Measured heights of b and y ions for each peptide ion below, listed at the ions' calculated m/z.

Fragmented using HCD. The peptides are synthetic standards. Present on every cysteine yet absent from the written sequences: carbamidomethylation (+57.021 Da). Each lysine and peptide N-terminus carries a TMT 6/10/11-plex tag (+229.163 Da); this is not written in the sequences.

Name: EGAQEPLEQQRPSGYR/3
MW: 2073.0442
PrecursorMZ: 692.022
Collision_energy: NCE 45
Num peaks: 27
175.1190 67 y1
290.1479 3 y5(2+)
338.1823 5 y2
359.2128 33 b1
368.1985 2 y6(2+)
395.2037 10 y3
416.2343 44 b2
432.2278 2 y7(2+)
482.2358 12 y4
487.2714 100 b3
496.2570 9 y8(2+)
560.7783 2 y9(2+)
579.2885 75 y5
615.3300 93 b4
617.3204 4 y10(2+)
665.8467 15 y11(2+)
730.3680 1 y12(2+)
735.3896 9 y6
744.3726 82 b5
841.4253 7 b6
858.4266 3 y15(2+)
863.4482 2 y7
950.4736 1 b15(2+)
954.5094 5 b7
991.5068 1 y8
1083.5520 3 b8
1330.6863 2 y11

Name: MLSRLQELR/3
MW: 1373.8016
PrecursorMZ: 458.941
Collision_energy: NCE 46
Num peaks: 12
175.1190 100 y1
288.2030 56 y2
359.2176 17 b4(2+)
361.2107 56 b1
407.7483 5 y6(2+)
415.7596 4 b5(2+)
417.2456 10 y3
474.2948 33 b2
479.7889 7 b6(2+)
545.3042 15 y4
561.3268 16 b3
658.3882 17 y5

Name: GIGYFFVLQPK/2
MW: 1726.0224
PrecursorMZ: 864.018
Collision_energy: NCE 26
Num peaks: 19
287.1917 5 b1
376.2757 4 y1
400.2757 14 b2
457.2972 6 b3
473.3285 100 y2
601.3871 16 y3
620.3605 12 b4
714.4711 16 y4
767.4290 12 b5
813.5396 8 y5
914.4974 12 b6
960.6080 7 y6
1013.5658 15 b7
1107.6764 5 y7
1126.6498 14 b8
1254.7084 28 b9
1270.7397 2 y8
1327.7612 5 y9
1440.8452 1 y10

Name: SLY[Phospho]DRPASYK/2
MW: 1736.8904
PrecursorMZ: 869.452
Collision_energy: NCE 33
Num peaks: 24
317.2022 36 b1
376.2757 57 y1
430.2863 21 b2
472.7256 2 b5(2+)
475.7847 61 y6(2+)
533.2982 3 y7(2+)
539.3391 21 y2
556.7706 2 b7(2+)
600.2866 2 b8(2+)
626.3711 20 y3
654.8130 4 y8(2+)
673.3160 15 b3
681.8182 6 b9(2+)
697.4082 5 y4
711.3550 11 y9(2+)
788.3429 100 b4
794.4610 69 y5
944.4440 20 b5
950.5621 65 y6
1065.5890 3 y7
1112.5339 4 b7
1199.5659 1 b8
1308.6187 2 y8
1362.6293 3 b9